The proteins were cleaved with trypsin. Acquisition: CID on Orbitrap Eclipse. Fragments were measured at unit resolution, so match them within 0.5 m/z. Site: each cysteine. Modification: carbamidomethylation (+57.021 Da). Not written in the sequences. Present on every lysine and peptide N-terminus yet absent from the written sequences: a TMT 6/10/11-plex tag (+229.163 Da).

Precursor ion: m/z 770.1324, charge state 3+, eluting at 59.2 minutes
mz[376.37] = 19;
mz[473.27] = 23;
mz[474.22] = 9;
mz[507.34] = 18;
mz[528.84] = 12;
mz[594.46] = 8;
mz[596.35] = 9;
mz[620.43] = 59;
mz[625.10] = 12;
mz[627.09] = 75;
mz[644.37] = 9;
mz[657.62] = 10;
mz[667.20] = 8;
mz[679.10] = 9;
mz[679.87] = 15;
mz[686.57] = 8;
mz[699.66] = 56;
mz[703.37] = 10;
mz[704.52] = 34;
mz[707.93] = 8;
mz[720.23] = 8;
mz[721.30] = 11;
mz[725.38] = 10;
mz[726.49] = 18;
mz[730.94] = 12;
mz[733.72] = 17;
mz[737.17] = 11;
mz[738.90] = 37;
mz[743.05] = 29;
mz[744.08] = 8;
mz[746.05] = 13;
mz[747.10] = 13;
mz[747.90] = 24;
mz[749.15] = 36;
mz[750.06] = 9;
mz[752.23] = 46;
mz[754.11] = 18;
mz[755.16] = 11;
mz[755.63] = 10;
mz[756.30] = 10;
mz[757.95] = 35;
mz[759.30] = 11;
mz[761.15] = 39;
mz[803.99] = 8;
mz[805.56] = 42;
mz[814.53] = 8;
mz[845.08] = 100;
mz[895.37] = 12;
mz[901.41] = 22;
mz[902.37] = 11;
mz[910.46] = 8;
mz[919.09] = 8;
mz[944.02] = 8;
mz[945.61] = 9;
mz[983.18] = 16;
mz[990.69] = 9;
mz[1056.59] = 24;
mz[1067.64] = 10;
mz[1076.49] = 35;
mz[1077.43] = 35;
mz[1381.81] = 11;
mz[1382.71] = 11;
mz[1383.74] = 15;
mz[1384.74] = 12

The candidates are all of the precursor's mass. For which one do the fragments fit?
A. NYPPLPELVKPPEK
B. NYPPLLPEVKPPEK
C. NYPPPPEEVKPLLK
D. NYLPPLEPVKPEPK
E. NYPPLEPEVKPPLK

D, which is NYLPPLEPVKPEPK. Series b and y, matched ions: 11 for A, 12 for B, 12 for C, 15 for D and 7 for E.

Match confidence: 0.99
Matched peaks:
y1	376.37
y2	473.27
y4	699.66
y8	1381.81
y9++	747.90
y11++	845.08
y13++	983.18
b2	507.34
b3	620.43
b5	814.53
b10++	805.56
b7++ or y5++	528.84
y7++ or b9++	627.09
b7 or y5	1056.59
y2 iso1	474.22
y8 iso1	1382.71